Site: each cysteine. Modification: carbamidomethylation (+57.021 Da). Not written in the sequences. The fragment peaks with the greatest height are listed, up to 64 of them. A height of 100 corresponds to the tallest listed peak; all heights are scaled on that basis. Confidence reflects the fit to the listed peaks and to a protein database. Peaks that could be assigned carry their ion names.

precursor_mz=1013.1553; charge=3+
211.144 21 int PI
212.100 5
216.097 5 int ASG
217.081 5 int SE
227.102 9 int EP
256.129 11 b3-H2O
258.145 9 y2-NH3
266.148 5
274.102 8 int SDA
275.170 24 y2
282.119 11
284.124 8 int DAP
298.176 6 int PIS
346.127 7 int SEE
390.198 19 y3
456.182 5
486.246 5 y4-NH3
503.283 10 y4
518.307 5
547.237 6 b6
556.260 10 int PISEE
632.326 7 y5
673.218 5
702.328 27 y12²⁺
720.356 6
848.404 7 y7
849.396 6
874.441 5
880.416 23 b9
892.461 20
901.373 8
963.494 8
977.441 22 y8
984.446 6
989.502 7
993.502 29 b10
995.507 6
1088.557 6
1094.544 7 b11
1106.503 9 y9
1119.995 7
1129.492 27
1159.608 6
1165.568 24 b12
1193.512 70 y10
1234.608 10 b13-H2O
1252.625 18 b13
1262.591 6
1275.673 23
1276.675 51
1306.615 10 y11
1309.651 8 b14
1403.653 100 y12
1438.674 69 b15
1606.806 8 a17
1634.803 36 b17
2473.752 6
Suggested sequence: SSVSDAPVHITASGEPVPISEESEELDQK
Match probability: 0.99
Could also be: none in contention
Chemical formula: C128H205N33O52 | Mass error: +1.0 ppm | Explained intensity: 73% | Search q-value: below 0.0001 | Source protein: Chromodomain-helicase-DNA-binding protein 1 (CHD1, O14646) | Position in protein: 1384-1412 | Measured neutral mass: 3036.444 Da | Order not shown by the fragments: S1-A6, P7-H9, P16-V17, S23-E24, Q28-K29

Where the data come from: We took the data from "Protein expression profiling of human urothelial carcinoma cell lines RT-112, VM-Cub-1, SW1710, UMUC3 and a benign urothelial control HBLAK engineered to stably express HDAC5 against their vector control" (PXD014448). The sample was prepared from Homo sapiens. Sample conditions: strain: UM-UC-3; material: cultured cells; genotype: HDAC5 overexpression (lentiviral); health: urothelial carcinoma; medium: DMEM GlutaMAX with 10% fetal calf serum. Proteins were cut into peptides with trypsin. These are HCD spectra acquired on Q Exactive.